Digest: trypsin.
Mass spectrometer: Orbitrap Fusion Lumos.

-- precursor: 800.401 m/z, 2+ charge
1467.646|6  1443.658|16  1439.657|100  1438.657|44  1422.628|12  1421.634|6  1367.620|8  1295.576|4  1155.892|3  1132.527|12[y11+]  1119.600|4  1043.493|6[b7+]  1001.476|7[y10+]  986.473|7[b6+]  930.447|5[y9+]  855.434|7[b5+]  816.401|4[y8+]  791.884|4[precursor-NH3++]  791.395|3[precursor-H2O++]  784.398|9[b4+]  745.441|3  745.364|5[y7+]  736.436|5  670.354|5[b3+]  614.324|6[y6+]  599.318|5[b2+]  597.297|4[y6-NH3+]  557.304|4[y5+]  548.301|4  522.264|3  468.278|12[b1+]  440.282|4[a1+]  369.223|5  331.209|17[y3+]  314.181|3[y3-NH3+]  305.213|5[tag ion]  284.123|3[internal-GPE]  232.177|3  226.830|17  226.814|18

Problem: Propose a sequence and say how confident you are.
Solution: [+304.2071]-YMANAMGPEGVR, probability 99%

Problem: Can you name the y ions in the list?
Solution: y3, y5, y6, y7, y8, y9, y10 and y11.